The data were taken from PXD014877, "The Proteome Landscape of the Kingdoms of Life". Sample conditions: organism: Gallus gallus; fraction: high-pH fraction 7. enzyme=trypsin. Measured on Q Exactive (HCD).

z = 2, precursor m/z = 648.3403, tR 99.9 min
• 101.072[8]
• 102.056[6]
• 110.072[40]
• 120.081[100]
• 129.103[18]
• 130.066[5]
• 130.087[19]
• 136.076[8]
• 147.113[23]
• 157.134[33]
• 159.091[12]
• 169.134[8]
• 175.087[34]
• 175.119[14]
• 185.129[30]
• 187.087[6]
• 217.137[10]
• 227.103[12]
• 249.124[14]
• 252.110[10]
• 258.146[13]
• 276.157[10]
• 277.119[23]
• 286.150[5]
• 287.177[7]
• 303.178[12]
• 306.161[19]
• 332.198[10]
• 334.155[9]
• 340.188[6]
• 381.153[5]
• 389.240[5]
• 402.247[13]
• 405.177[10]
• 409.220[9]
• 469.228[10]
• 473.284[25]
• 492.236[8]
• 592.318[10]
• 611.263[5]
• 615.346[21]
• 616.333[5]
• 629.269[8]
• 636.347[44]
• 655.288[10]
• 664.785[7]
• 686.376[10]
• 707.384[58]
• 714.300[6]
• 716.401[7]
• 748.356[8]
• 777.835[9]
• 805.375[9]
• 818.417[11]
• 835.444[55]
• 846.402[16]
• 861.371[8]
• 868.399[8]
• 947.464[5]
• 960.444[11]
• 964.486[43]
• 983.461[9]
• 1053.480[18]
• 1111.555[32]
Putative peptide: ALFEQAYAVQR (99%)
Modifications: none
Formula: C59H90N16O17
Theoretical neutral mass: 1294.6670 Da
Intensity explained: 54%
Backbone bonds with an ion: 9 of 10
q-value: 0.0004
Residues whose order the peaks leave open: A1-L2
Matched peaks:
120.081 imm(F)
707.384 y6
835.444 y7
636.347 y5
964.486 y8
157.134 a2
1111.555 y9
185.129 b2
473.284 y4
277.119 internal-FE
249.124 internal-FE-CO
175.119 y1
402.247 y3
303.178 y2
818.417 y7-NH3
332.198 b3
405.177 internal-FEQ
136.076 imm(Y)
101.072 imm(Q)
102.056 imm(E)
286.150 y2-NH3
947.464 y8-NH3
Probably mixed in: FWNHEFVHC(+57.02)APEIEK, charge 3, m/z 648.30; its peaks: y1 147.113, y2 276.157, b2 334.155, y3 389.240, y6 686.376, b5 714.300, y7 846.402, b6 861.371, b7 960.444, y8 983.461